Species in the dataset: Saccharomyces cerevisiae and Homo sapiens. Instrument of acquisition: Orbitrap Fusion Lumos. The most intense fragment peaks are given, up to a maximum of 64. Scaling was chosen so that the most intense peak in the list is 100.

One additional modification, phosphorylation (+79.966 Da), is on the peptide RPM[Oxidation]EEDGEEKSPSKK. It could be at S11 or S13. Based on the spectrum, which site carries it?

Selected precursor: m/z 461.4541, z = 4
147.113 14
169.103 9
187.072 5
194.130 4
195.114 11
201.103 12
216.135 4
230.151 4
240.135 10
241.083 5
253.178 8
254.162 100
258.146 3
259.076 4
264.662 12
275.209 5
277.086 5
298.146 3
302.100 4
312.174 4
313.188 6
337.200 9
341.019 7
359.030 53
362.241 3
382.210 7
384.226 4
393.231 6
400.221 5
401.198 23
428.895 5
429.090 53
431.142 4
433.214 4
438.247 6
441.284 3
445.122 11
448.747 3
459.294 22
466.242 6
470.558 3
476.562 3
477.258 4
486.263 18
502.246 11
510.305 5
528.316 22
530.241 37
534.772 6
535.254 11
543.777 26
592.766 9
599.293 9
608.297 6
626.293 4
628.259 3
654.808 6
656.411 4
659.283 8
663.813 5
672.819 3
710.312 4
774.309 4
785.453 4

On the basis of y4²⁺ at 230.151, y3 at 362.241 and y4 at 459.294, the site that fits is S11, not S13. Answer: S11 (RPM[Oxidation]EEDGEEKS[Phospho]PSKK).

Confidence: very strong
Fragment assignments: 147.113 [y1]; 275.209 [y2]; 362.241 [y3]; 459.294 [y4]; 230.151 [y4²⁺]; 626.293 [y5]; 535.254 [y9²⁺]; 592.766 [y10²⁺]; 254.162 [b2]; 401.198 [b3]; 201.103 [b3²⁺]; 530.241 [b4]; 659.283 [b5]; 774.309 [b6]; 441.284 [y4-H2O]; 528.316 [y5-H3PO4]; 264.662 [y5-H3PO4²⁺]; 656.411 [y6-H3PO4]; 785.453 [y7-H3PO4]; 393.231 [y7-H3PO4²⁺]; 433.214 [y7-H2O²⁺]; 486.263 [y9-H3PO4²⁺]; 543.777 [y10-H3PO4²⁺]; 672.819 [y12-H3PO4²⁺]; 337.200 [b3-CH4SO]; 466.242 [b4-CH4SO]; 710.312 [b6-CH4SO]; 502.246 [a4]; 187.072 [int(GE)]; 216.135 [int(SK)]; 240.135 [int(EK-H2O)]; 258.146 [int(EK)]; 259.076 [int(M[Oxidation]E-H2O)]; 277.086 [int(M[Oxidation]E)]; 302.100 [int(EDG)]; 313.188 [int(PSK)]; 431.142 [int(EEDG)]